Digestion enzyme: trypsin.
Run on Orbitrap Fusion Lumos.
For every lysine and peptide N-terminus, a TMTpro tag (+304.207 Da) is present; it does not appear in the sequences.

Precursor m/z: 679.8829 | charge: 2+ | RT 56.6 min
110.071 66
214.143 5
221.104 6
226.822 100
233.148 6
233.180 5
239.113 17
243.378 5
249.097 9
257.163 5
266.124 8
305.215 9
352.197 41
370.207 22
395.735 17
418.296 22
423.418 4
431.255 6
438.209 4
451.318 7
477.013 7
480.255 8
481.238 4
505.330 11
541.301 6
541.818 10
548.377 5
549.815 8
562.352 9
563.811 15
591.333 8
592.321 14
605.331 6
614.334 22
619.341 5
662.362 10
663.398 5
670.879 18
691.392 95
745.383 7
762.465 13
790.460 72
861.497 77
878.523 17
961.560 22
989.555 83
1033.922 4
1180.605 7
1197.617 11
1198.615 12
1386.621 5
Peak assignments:
ion	m/z
y2 +TL	233.148
y3 +H	370.207
b1 +L	418.296
b2 +S	505.330
b3 +G	562.352
b4 +E	691.392
b5 +V	790.460
b6 +A	861.497
b7 +Q	989.555
b8++ +H	563.811
b9++ +T	614.334
y3-H2O	352.197
y4-H2O	480.255
y4-NH3	481.238
b9-H2O++	605.331
a4	663.398
a5	762.465
a7	961.560
precursor-H2O++	670.879
int HT-H2O	221.104
int HT	239.113
int QH	266.124
int AQHT	438.209
imm. H	110.071
whole tag	305.215
Possible identities:
1. LSGEVAQHTL (99%)
Bonds covered: 9 of 9; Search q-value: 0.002; Cleavage: one end was not made by the enzyme; Stretches of unproven order: none